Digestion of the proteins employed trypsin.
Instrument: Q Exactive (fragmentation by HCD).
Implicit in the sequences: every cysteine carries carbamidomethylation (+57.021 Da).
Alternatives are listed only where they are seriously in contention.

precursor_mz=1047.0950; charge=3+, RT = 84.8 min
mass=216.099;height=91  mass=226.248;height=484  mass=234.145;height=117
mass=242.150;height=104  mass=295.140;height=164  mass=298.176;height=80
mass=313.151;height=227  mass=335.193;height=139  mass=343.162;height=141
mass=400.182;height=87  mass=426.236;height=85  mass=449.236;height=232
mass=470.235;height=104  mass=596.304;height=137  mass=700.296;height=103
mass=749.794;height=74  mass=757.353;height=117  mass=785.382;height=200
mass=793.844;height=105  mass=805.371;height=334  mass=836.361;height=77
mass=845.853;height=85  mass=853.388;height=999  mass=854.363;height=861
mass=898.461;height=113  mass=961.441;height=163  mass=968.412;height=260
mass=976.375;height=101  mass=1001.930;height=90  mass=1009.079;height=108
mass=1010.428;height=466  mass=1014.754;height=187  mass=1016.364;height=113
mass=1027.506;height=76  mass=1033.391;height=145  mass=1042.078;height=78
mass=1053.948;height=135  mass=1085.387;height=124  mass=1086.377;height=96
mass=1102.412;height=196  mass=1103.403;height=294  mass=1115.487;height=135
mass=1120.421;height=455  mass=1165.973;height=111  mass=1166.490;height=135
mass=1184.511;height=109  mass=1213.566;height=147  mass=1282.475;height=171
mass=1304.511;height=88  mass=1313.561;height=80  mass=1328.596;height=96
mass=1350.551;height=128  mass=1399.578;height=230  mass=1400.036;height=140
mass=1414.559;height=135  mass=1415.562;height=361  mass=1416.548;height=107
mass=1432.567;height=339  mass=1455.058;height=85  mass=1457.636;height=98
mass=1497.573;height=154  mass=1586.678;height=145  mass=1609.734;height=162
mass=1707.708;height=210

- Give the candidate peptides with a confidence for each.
  LQNNDDM[+15.9949]DASPSQPLSQS[+79.9663]FDPCFNTSK
Probability correct: 95%

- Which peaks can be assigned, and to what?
  - 853.39: y7
- 854.36: y14²⁺
- 1010.43: y17²⁺
- 1120.42: b10
- 1432.57: b13
- 805.37: y14-H3PO4²⁺
- 1103.40: b10-NH3
- 968.41: y8
- 449.24: y4
- 313.15: int(PSQ)
- 1707.71: y14
- 1102.41: b10-H2O
- 1282.48: y10
- 295.14: int(PSQ-H2O)
- 961.44: y17-H3PO4²⁺
- 1609.73: y14-H3PO4
- 1497.57: y12
- 1033.39: b9
- 343.16: int(ASPS)
- 335.19: y3
- 596.30: y5
- 1115.49: y9
- 1414.56: b13-H2O
- 1053.95: y18²⁺
- 234.15: y2
- 1016.36: b9-NH3
- 1184.51: y10-H3PO4
- 242.15: b2
- 470.24: b4
- 700.30: b6
- 216.10: int(SQ)
- 1304.51: b12
- 400.18: int(SPSQ)
- 426.24: int(SQPL)
- 845.85: y14-NH3²⁺
- 298.18: int(PLS)
- 836.36: y7-NH3

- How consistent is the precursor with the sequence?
  The mass error is +1.5 ppm, as the calculated m/z is 1047.0934.